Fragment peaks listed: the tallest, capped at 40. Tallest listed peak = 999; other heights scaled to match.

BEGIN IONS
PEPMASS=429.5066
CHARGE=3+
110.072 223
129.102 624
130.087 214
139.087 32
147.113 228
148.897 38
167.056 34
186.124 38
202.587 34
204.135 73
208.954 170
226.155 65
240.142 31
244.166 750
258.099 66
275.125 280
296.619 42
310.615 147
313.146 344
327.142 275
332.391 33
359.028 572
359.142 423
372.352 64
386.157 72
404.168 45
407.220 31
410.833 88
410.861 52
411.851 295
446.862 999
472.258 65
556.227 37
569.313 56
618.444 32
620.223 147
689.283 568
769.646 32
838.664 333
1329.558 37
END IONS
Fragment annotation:
H immonium	110.072
y1-H2O	129.102
y1-NH3	130.087
y1	147.113
b3^2+	202.587
y2-H2O	226.155
y2	244.166
b2	275.125
b5-H3PO4^2+	310.615
b6-H3PO4^2+	359.142
b3-H2O	386.157
b3	404.168
y4	472.258
y5	569.313
b5-H3PO4	620.223
Best hit: HHEM(ox)S(ph)PPMPK
Confidence: very strong
PTMs: oxidation on M4 and phosphorylation on S5
Calculated monoisotopic mass: 1285.4985 Da
Bond coverage: 6 of 9
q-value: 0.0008
Observed mass: 1285.498 Da
Residues the ladder does not order: M4-S5, P7-M8

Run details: This one is from Exaiptasia diaphana. The sample: material: whole anemones; extract: TiO2 phosphopeptide enrichment after high pH fractionation. Protein cleavage by trypsin. The peak lists were processed by MaxQuant, which moves fragments of known charge to their 1+ m/z.